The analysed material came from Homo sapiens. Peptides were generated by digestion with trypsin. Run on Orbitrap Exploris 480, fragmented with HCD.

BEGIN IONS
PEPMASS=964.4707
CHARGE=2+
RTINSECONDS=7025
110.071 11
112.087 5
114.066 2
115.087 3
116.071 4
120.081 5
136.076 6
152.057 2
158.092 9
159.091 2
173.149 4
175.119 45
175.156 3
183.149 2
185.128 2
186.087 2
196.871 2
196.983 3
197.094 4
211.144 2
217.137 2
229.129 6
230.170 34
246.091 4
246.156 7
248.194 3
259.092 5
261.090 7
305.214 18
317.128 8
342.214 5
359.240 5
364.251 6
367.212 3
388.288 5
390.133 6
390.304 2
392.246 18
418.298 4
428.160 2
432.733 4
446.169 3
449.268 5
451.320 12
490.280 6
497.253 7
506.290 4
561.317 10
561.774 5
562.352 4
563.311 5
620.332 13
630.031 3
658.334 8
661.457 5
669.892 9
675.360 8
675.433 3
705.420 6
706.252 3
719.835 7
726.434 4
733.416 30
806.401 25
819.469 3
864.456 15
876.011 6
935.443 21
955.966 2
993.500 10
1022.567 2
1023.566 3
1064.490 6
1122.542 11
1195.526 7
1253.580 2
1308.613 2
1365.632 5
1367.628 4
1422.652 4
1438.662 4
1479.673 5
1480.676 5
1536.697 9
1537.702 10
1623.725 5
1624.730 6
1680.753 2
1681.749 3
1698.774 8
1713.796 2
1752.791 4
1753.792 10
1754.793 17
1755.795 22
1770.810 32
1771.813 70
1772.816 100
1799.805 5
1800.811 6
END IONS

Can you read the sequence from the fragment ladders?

The precursor, m/z 964.4707 with charge state 2+, has neutral mass 1926.927 Da.

The y-ion series, read from the C-terminus, with a start of 19.018 (water plus a proton):
y1 175.119: +156.101 = R
y2 246.156: +71.037 = A
y3 359.240: +113.084 = L/I
y4 490.280: +131.040 = M
y5 561.317: +71.037 = A
y6 675.360: +114.043 = N
y7 806.401: +131.041 = M
y8 935.443: +129.042 = E
y9 1064.490: +129.047 = E
y10 1195.526: +131.036 = M
y11 1308.613: +113.087 = L/I
y12 1365.632: +57.019 = G
y13 1422.652: +57.020 = G
y14 1479.673: +57.021 = G
y15 1536.697: +57.024 = G
Remainder from the last y ion to MH+: 391.24 = S with the terminal +304.21

b ions in order from the N-terminus, measured from a proton (1.007):
b1 392.246: +391.239 = S with the terminal +304.21
b2 449.268: +57.022 = G
b3 506.290: +57.022 = G
b4 563.311: +57.021 = G
b5 620.332: +57.021 = G
b6 733.416: +113.084 = L/I
b7 864.456: +131.040 = M
b8 993.500: +129.044 = E
b9 1122.542: +129.042 = E
b10 1253.580: +131.038 = M
b11 1367.628: +114.048 = N
b12 1438.662: +71.034 = A

The peptide assignment is (+304.21)-SGGGGLMEEMNAMLAR, for which the calculated mass is 1926.929 Da. The mass differences alone cannot distinguish L from I.

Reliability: secure
Peak annotations:
- 175.119: y1
- 246.156: y2
- 359.240: y3
- 490.280: y4
- 561.317: y5
- 675.360: y6
- 806.401: y7
- 935.443: y8
- 1064.490: y9
- 1195.526: y10
- 1308.613: y11
- 1365.632: y12
- 1422.652: y13
- 1479.673: y14
- 1536.697: y15
- 392.246: b1
- 449.268: b2
- 506.290: b3
- 563.311: b4
- 620.332: b5
- 733.416: b6
- 864.456: b7
- 993.500: b8
- 1122.542: b9
- 1253.580: b10
- 1367.628: b11
- 1438.662: b12
- 158.092: y1-NH3
- 229.129: y2-NH3
- 342.214: y3-NH3
- 658.334: y6-NH3
- 364.251: a1
- 705.420: a6
- 955.966: precursor-NH3++
- 317.128: internal MNA
- 390.133: internal MEE
- 446.169: internal EMNA
- 112.087: imm R-NH3
- 305.214: cleaved tag
- 1480.676: y14 iso1
- 1537.702: y15 iso1